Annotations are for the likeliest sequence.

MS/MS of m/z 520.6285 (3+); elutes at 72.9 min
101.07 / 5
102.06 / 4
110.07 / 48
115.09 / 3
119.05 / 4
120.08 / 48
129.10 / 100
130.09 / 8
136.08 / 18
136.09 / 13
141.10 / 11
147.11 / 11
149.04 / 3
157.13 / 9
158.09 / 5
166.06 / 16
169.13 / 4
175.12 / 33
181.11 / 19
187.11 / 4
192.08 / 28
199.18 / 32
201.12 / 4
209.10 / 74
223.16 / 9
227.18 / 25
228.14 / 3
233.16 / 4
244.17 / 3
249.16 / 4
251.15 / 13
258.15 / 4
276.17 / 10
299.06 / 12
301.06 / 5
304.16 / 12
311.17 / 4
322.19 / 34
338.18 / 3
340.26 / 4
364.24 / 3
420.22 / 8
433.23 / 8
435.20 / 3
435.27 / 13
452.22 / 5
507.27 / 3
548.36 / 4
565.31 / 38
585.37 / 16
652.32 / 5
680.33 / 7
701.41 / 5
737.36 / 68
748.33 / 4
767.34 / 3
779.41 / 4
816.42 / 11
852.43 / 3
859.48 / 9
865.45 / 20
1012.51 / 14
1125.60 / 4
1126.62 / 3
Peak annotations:
209.10	b_2
737.36	y_6
110.07	immonium H
120.08	immonium F
565.31	y_4
322.19	b_3
175.12	y_1
199.18	internal-LI-CO
227.18	internal-LI
865.45	y_7
181.11	a_2
136.08	immonium Y
1012.51	y_8
435.27	b_4
251.15	internal-HL
276.17	internal-FK
223.16	internal-HL-CO
433.23	y_7 2+
680.33	y_5
158.09	y_1-NH3
452.22	y_3
1125.60	y_9
340.26	internal-LIL
548.36	b_5
338.18	y_2
364.24	internal-HLI
435.20	y_3-NH3
228.14	internal-LN
Best hit: AHLILFKGDLNYR - 99%
Formula: C73H114N20O18
Error: +1.1 ppm
Intensity explained: 62%
Organism: Homo sapiens
Observed mass: 1558.864 Da

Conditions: In terms of species, the sample is from Homo sapiens. Recorded for this sample: strain: ZR-75-1; material: cultured breast cancer cells; health: breast carcinoma cell line; method: label-free LC-MS/MS, Q Exactive. The proteins underwent trypsin digestion. Fragmented by HCD.